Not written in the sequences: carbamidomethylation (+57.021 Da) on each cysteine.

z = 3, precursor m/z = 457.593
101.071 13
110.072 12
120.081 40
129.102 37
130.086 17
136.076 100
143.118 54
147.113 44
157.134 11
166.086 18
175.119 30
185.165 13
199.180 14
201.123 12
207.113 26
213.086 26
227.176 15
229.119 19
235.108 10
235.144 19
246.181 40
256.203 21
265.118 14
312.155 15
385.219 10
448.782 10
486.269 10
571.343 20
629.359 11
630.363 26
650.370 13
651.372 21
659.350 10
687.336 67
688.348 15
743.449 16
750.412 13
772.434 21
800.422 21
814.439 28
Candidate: RVETSNILPDVK, probability 99%
Formula: C59H103N17O20
Monoisotopic mass: 1369.7565 Da
Backbone bonds with an ion: 6 of 11
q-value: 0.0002
Residues whose order the peaks leave open: R1-E3, S5-N6, L8-D10
What each peak is: b6 687.336; y1 147.113; b2-NH3 2+ 120.081; y2 246.181; y1-H2O 129.102; a7 772.434; b7 800.422; y5 571.343; y1-NH3 130.086; internal PDV 312.155; a6 659.350; b3 385.219; b4 486.269

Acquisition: Enzyme: trypsin. Fragmentation method: HCD.